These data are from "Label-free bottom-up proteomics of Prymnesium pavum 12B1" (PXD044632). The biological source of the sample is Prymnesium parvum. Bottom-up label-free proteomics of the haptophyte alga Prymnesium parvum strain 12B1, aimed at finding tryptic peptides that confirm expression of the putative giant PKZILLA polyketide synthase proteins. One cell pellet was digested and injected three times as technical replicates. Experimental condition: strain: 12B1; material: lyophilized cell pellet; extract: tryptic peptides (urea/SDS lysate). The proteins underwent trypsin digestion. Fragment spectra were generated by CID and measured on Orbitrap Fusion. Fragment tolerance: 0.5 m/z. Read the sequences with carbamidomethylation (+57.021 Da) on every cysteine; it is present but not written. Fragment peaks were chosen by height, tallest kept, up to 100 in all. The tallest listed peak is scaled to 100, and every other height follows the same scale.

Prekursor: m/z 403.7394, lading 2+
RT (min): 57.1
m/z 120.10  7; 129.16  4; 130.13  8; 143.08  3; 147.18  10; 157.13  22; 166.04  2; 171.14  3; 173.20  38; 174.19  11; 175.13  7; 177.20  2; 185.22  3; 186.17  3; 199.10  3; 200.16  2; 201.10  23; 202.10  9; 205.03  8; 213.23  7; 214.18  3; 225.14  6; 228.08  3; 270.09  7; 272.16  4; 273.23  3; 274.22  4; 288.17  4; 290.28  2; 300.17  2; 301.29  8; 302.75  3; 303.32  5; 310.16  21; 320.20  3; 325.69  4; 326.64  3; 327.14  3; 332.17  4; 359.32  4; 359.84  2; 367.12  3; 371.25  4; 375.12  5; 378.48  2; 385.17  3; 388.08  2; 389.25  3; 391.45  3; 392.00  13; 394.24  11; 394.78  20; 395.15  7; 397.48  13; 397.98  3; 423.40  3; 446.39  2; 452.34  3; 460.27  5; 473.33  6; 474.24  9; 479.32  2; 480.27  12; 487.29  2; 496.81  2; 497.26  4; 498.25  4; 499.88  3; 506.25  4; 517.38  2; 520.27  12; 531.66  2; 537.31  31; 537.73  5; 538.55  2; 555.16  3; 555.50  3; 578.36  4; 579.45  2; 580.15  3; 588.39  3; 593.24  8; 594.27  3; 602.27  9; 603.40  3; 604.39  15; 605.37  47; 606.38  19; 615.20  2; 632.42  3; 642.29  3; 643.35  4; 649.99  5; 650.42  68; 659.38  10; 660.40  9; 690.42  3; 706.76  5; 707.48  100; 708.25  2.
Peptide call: VGLNLYK
Chance of being right: 99%
Could also be: none in contention
Elemental formula: C38H63N9O10; Calculated mass: 805.4698 Da; Precursor error: -6.9 ppm; Matched intensity: 40%; Bonds covered: 5 of 6; From protein: non-specific serine/threonine protein kinase (AB1Y20_019265, A0AB34JTI7); Order taken from the database: N4-L5
Fragment annotation: y6 = 707.48; y5 = 650.42; y4 = 537.31; b2 = 157.13; y2 = 310.16; precursor-H2O^2+ = 394.78; b5-NH3 = 480.27; y4-NH3 = 520.27; y1 = 147.18; b6 = 660.40; y1-NH3 = 130.13; b5 = 497.26; b6-NH3 = 643.35; y6-NH3 = 690.42; b5-H2O = 479.32